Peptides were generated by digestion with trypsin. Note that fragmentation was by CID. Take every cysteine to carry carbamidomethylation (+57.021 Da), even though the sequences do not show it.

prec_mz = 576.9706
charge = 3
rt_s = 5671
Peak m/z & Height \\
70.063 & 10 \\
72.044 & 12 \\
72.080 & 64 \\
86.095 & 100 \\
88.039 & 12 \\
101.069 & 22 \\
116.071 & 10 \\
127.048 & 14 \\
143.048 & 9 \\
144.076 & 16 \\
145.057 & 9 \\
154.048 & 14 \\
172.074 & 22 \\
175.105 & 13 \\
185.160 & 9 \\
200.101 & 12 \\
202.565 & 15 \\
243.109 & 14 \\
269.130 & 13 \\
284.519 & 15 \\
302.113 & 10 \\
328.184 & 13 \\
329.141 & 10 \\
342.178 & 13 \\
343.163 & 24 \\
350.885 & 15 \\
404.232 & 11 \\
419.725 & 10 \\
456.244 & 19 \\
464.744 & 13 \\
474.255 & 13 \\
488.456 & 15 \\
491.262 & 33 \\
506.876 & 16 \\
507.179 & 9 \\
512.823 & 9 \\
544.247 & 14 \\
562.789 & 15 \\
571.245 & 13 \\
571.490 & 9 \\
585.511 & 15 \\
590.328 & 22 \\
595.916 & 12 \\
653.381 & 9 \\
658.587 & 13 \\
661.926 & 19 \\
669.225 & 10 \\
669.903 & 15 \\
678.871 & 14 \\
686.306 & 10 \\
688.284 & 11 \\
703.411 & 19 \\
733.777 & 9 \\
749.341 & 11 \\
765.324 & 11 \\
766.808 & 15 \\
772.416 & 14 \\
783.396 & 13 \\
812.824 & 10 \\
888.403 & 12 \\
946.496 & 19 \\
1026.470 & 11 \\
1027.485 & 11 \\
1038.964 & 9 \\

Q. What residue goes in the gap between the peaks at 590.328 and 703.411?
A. Measured gap 113.083 versus residue mass 113.084: a match to leucine or isoleucine (L/I).

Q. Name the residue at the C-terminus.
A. Arginine, i.e. R.

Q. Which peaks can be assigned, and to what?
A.
404.232 → y3
491.262 → y4
590.328 → y5
703.411 → y6
946.496 → y8
172.074 → b2
243.109 → b3
342.178 → b4
571.245 → b6
783.396 → b8
1026.470 → b10
464.744 → y8-18^2+
144.076 → a2
343.163 → int NDL
456.244 → int DLVQ
72.080 → V immonium
86.095 → L/I immonium
88.039 → D immonium

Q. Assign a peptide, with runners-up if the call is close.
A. GNAVNDLVQDLVSQTR - 0.99

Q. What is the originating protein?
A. Leucine--tRNA ligase (leuS, I3R1P3), residues 879 to 894.

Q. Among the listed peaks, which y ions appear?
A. y3, y4, y5, y6 and y8.

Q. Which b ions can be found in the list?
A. b2, b3, b4, b6, b8 and b10.

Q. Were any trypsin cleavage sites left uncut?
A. None were missed.